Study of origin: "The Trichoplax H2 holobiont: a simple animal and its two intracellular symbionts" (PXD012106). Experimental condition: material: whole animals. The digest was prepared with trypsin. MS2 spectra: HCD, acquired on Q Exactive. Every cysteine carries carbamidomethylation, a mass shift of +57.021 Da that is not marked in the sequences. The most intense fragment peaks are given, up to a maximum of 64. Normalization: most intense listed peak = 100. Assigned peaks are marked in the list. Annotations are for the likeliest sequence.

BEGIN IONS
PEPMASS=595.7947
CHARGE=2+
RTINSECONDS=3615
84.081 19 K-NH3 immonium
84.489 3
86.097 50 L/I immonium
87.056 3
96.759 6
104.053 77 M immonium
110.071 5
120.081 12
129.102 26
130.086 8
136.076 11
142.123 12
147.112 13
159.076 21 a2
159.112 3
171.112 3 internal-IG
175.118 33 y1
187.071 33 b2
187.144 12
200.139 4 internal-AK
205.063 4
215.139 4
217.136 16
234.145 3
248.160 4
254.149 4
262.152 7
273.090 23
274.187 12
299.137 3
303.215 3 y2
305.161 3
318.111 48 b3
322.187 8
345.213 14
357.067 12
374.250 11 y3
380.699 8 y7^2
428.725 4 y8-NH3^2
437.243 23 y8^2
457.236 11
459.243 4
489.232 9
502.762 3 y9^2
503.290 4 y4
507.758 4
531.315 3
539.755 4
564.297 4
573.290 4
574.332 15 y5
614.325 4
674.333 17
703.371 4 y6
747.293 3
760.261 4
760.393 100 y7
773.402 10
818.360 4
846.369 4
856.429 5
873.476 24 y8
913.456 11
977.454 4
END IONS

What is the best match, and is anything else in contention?
DAMIGEAEAKR, probability 0.99

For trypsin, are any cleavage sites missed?
1 missed, following K10.

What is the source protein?
Band 7 domain-containing protein (TRIADDRAFT_21614, B3RP39, Trichoplax adhaerens), residues 177 to 187.